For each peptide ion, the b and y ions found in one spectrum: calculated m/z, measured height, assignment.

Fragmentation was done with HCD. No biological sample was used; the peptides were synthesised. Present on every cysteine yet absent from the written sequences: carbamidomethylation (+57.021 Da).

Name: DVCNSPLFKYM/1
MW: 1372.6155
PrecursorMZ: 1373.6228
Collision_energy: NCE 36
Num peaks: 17
215.103 14 b2
313.122 14 y2
375.133 47 b3
441.217 46 y3
489.176 21 b4
576.208 100 b5
588.285 26 y4
673.261 15 b6
786.345 20 b7
798.422 55 y6
885.454 10 y7
933.413 14 b8
999.497 3 y8
1061.508 2 b9
1159.527 6 y9
1224.572 20 b10
1258.596 4 y10

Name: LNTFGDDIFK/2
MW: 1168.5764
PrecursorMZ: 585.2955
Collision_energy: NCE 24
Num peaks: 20
147.113 8 y1
228.134 75 b2
294.181 11 y2
329.182 24 b3
407.265 5 y3
421.208 5 y7(2+)
471.732 8 y8(2+)
476.250 1 b4
522.292 5 y4
528.753 5 y9(2+)
533.272 2 b5
637.319 5 y5
648.299 1 b6
694.341 74 y6
763.326 1 b7
841.409 57 y7
876.410 1 b8
942.457 100 y8
1023.478 1 b9
1056.500 19 y9

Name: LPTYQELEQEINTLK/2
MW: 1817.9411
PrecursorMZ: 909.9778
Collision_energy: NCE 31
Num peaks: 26
147.113 34 y1
211.144 52 b2
260.197 32 y2
312.192 53 b3
361.245 36 y3
475.287 73 y4
588.372 48 y5
603.314 27 b5
672.854 6 y11(2+)
717.414 38 y6
732.356 50 b6
754.386 5 y12(2+)
804.909 2 y13(2+)
845.473 71 y7
853.436 86 y14(2+)
974.515 100 y8
1087.599 81 y9
1102.542 16 b9
1216.642 93 y10
1231.584 44 b10
1344.701 76 y11
1458.711 3 b12
1507.764 48 y12
1559.759 3 b13
1608.812 51 y13
1705.864 5 y14

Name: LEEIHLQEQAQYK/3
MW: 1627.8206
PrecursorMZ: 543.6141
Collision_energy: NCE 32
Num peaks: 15
147.113 20 y1
243.134 36 b2
310.176 38 y2
372.177 6 b3
438.235 9 y3
572.791 100 y9(2+)
622.320 18 b5
629.333 31 y10(2+)
637.330 14 y5
693.854 52 y11(2+)
758.376 93 y12(2+)
766.373 28 y6
894.432 46 y7
1007.516 59 y8
1144.575 15 y9

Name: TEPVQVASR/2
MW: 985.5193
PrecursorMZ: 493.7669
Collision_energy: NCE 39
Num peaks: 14
175.119 12 y1
231.098 24 b2
262.151 6 y2
280.661 1 y5(2+)
328.150 1 b3
330.195 1 y6(2+)
333.188 21 y3
378.722 21 y7(2+)
427.219 1 b4
432.257 35 y4
560.315 94 y5
659.383 38 y6
756.436 100 y7
885.479 1 y8

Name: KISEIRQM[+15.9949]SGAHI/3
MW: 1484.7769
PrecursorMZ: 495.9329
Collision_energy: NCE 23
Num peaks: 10
132.102 4 y1
242.186 6 b2
269.161 5 y2
484.251 2 y5
514.769 13 y9(2+)
579.290 4 y10(2+)
609.319 11 b11(2+)
622.806 100 y11(2+)
677.848 17 b12(2+)
679.348 65 y12(2+)